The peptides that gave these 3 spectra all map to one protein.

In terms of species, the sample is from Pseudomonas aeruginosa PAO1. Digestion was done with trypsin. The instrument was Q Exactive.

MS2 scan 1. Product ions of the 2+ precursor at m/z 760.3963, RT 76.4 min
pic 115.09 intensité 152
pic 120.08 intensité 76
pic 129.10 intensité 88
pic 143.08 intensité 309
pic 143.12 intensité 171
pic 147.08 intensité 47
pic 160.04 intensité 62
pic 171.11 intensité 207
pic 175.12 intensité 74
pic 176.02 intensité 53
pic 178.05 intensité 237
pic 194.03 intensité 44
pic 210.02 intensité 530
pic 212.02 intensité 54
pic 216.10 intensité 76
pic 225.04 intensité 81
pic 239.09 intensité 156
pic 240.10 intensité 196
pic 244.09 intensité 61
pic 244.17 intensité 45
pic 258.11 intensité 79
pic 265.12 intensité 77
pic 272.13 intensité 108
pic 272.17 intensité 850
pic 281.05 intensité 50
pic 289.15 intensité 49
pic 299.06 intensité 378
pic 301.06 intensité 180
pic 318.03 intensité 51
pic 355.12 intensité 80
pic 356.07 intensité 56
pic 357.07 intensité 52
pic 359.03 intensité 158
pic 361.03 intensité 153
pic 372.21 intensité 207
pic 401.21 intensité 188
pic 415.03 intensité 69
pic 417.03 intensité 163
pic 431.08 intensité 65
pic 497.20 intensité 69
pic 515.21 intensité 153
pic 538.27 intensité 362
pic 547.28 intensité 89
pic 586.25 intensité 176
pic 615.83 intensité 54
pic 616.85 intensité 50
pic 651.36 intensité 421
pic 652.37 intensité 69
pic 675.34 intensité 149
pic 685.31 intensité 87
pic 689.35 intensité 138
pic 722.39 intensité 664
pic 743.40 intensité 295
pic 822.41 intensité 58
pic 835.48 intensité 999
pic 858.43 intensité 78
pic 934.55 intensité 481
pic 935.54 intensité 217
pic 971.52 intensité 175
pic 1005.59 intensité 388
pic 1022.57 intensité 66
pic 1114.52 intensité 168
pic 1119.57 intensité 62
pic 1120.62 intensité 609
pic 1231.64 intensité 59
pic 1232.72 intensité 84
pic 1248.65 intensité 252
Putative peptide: AAEQDAVLALHEPR
Reliability: confident
Marked peaks: 115.09 (a2); 143.08 (b2); 143.12 (internal-AV-CO); 171.11 (internal-AV); 175.12 (y1); 216.10 (internal-QD-CO); 240.10 (internal-EQ-H2O); 244.09 (internal-QD); 258.11 (internal-EQ); 272.13 (b3); 272.17 (y2); 401.21 (y3); 497.20 (b5-H2O); 515.21 (b5); 538.27 (y4); 586.25 (b6); 615.83 (y11-H2O++); 651.36 (y5); 685.31 (b7); 722.39 (y6); 835.48 (y7); 934.55 (y8); 1005.59 (y9); 1120.62 (y10); 1231.64 (y11-NH3)

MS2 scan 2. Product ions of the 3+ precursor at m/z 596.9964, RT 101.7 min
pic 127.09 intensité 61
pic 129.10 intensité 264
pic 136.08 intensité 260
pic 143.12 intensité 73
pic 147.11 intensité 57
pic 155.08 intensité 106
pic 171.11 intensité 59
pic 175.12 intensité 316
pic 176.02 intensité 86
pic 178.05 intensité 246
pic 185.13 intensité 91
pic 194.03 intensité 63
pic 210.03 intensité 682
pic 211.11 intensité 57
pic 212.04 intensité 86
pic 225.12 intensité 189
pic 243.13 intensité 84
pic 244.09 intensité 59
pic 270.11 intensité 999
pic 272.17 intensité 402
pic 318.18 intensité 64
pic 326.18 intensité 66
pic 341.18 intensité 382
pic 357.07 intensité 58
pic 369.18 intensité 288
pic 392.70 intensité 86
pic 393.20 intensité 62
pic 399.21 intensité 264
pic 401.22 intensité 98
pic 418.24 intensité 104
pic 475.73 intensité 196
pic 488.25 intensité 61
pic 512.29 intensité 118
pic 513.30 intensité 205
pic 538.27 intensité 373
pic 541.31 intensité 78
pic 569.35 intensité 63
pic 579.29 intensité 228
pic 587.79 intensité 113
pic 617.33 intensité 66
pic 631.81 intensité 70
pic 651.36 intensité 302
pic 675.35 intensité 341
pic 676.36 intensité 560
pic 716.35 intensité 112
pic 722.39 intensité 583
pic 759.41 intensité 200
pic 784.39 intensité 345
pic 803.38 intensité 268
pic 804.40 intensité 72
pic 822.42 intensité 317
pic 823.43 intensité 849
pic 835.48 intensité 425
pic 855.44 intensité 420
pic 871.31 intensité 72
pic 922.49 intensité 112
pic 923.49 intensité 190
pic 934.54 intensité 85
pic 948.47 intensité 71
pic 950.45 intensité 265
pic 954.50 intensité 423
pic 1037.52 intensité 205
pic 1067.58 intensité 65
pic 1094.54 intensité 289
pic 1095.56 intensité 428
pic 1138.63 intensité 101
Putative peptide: LRAAEQDAVLALHEPR
Reliability: confident
Marked peaks: 127.09 (b2-NH3++); 175.12 (y1); 272.17 (y2); 326.18 (y5++); 392.70 (b7++); 401.22 (y3); 418.24 (y7++); 538.27 (y4); 541.31 (b5); 651.36 (y5); 722.39 (y6); 759.41 (b14++); 784.39 (b7); 835.48 (y7); 855.44 (b8); 934.54 (y8); 954.50 (b9); 1067.58 (b10); 1138.63 (b11)

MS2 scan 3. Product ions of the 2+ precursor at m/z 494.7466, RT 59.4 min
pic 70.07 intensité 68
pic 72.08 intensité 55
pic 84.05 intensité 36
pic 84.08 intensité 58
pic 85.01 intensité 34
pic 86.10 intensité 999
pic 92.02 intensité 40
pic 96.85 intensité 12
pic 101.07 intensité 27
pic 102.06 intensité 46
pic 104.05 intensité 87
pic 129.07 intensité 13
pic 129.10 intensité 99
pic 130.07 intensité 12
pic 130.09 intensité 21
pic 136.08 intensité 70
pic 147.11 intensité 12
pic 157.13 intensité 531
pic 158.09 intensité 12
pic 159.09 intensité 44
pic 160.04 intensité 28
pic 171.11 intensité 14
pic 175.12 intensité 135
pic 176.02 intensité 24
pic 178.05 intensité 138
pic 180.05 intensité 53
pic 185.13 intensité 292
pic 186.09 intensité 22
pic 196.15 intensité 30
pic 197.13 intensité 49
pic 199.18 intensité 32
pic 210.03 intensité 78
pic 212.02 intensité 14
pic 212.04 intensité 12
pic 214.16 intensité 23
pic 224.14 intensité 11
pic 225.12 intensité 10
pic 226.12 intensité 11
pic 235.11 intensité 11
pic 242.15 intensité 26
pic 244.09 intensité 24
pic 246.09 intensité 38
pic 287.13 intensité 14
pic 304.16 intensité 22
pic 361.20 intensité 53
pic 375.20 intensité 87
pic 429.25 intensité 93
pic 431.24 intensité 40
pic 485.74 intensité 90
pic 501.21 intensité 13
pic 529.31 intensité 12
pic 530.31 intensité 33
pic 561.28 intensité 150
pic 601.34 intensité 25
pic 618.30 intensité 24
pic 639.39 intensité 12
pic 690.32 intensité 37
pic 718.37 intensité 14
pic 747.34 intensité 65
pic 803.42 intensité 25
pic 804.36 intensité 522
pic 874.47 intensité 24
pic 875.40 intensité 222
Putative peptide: LAGGEWAER
Reliability: confident
Marked peaks: 84.05 (imm. E-H2O); 86.10 (imm. L/I); 101.07 (internal-AG-CO); 102.06 (imm. E); 129.07 (internal-AG); 157.13 (a2); 158.09 (y1-NH3); 159.09 (imm. W); 175.12 (y1); 185.13 (b2); 186.09 (internal-AGG); 214.16 (a3); 224.14 (b3-H2O); 242.15 (b3); 244.09 (internal-GGE); 287.13 (y2-NH3); 304.16 (y2); 375.20 (y3); 485.74 (precursor-H2O++); 561.28 (y4); 690.32 (y5); 747.34 (y6); 804.36 (y7); 875.40 (y8)

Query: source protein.
Probable hemin degrading factor (PA4709, Q9HV89).

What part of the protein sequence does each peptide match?
LRAAEQDAVLALHEPR (167-182), AAEQDAVLALHEPR (169-182), LAGGEWAER (228-236).

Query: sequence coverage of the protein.
They cover 7% of the protein, 25 of its 354 residues.